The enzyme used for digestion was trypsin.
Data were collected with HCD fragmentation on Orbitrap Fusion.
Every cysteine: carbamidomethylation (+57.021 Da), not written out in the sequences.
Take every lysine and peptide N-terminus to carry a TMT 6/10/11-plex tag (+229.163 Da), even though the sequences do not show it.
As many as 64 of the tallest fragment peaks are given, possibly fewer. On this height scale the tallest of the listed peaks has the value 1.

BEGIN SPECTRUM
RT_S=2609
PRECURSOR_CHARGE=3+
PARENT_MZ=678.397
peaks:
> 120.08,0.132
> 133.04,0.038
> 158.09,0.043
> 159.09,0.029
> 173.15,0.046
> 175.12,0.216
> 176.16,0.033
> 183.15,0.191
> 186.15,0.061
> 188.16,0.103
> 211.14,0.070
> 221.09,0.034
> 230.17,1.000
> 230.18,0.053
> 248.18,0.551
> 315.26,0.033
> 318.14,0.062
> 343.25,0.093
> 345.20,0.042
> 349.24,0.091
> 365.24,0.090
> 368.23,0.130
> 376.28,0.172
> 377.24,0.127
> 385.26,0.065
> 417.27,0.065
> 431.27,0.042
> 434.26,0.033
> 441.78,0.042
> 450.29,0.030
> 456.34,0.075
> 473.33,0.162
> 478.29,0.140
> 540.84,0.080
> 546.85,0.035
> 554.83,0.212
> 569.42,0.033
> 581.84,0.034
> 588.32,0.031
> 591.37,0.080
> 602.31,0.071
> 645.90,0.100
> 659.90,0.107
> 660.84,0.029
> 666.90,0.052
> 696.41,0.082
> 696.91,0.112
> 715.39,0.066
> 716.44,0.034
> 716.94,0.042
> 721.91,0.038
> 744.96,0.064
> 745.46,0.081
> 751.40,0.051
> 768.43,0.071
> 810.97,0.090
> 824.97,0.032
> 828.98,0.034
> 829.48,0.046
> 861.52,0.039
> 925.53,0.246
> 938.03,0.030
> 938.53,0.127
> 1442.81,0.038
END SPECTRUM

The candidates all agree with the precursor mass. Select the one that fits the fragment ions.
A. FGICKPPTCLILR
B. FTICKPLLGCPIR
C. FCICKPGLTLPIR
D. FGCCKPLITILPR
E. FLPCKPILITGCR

B: FTICKPLLGCPIR.

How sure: 0.99
Ion assignments: 230.17: tag ion, 925.53: y8+, 175.12: y1+, 554.83: b5++, 478.29: b2+, 120.08: immonium F, 368.23: y3-NH3+, 377.24: b1+, 659.90: b7++, 349.24: a1+, 745.46: b9++ M+1, 591.37: b3+, 602.31: y5+, 715.39: y6+, 385.26: y3+, 744.96: b9++, 751.40: b4+, 829.48: y12++ M+1, 158.09: y1-NH3+, 716.94: b8++ M+1, 721.91: y10++, 133.04: immonium C(cam), 1442.81: y10+, 828.98: y12++, 716.44: b8++, 824.97: b10++, 450.29: a2+